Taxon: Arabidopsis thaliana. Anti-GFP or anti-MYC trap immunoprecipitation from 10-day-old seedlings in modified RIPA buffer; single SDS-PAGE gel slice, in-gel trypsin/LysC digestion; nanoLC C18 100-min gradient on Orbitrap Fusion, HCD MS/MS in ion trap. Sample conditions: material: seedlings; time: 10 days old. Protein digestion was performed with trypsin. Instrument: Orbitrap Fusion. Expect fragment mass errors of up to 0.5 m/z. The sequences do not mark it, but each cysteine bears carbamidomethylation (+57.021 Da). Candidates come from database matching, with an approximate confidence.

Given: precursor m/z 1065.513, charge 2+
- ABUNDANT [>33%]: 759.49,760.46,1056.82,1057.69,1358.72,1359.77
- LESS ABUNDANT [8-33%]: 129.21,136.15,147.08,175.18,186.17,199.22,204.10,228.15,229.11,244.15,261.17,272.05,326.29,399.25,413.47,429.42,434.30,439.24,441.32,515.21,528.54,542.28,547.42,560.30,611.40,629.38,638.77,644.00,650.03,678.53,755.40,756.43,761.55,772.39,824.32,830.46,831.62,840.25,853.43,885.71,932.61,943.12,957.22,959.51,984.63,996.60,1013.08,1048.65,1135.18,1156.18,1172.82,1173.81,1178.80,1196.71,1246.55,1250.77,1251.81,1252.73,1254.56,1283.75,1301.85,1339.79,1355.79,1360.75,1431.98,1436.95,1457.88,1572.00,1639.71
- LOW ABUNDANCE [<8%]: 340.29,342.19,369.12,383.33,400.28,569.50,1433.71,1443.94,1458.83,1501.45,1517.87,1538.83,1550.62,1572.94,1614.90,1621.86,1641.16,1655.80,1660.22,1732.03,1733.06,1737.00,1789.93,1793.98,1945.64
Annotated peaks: y1 147.08 | y4 434.30 | y5 547.42 | y7 759.49 | y8 830.46 | y11 1057.69 | y14 1358.72 | y15 1457.88 | y17 1732.03 | b3 229.11 | b4 342.19 | b5 399.25 | b8 772.39 | y1-H2O 129.21 | b6-NH3 542.28 | b8-NH3 755.40 | prec-H2O++ 1056.82 | y7 13C 760.46 | y14 13C 1359.77 | y15 13C 1458.83 | y17 13C 1733.06
Top hit: NGGLGCNVGEDGGLAPDISSLK (0.99)
Calculated mass: 2129.0059 Da | Bonds covered: 11 of 21 | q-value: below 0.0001 | Neutral mass: 2129.011 Da